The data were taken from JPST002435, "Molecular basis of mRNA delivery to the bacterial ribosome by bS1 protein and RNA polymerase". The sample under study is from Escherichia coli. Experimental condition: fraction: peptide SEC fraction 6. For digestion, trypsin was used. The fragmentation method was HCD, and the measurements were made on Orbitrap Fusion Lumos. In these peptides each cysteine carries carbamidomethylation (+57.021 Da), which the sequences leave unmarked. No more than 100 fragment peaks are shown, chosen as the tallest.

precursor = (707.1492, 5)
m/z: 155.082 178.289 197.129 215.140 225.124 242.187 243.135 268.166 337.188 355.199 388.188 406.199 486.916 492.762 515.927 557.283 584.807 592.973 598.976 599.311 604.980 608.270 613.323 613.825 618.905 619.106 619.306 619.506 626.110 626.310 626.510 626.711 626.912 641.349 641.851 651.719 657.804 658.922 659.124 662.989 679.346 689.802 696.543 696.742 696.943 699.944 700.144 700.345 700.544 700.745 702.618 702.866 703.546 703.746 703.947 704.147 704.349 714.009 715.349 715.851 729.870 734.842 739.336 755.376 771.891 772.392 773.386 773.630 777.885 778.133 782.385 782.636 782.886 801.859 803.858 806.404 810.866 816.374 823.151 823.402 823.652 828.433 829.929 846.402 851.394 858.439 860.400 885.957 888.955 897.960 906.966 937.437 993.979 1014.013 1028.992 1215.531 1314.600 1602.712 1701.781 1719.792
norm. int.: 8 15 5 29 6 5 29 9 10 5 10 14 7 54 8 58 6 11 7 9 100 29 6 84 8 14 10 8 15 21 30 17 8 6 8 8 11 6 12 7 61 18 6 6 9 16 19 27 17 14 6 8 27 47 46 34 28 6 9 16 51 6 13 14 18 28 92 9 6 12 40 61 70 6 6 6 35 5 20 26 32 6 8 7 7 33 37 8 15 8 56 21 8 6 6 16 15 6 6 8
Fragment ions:
613.323  y5
492.762  y9^2
557.283  y10^2
613.825  y11^2
679.346  y12^2
729.870  y13^2
486.916  y13^3
773.386  y14^2
515.927  y14^3
829.929  y15^2
858.439  y16^2
906.966  y17^2
604.980  y17^3
1014.013  y19^2
626.110  y29^5
243.135  b2
406.199  b3
810.866  b14^2
1719.792  b15
860.400  b15^2
937.437  b17^2
993.979  b18^2
897.960  y17-H2O^2
225.124  b2-H2O
388.188  b3-H2O
1602.712  b14-H2O
801.859  b14-H2O^2
1701.781  b15-H2O
851.394  b15-H2O^2
1028.992  b19-NH3^2
215.140  a2
703.546  p-H2O^5
703.746  p-NH3^5
155.082  int. PG
197.129  int. VP
268.166  int. PGL
355.199  int. PGLS
626.310  y29^5 isotope
626.510  y29^5 2nd isotope
626.711  y29^5 3rd isotope
703.947  p-NH3^5 isotope
704.147  p-NH3^5 2nd isotope
704.349  p-NH3^5 3rd isotope
Putative peptide: EIYPNGTETHTYVDVPGLSTMLEGASRPGHFR, fairly high, 90%
Modified residues: none
Elemental formula: C155H235N43O50S
Calculated monoisotopic mass: 3530.6889 Da
Precursor neutral mass: 3530.710 Da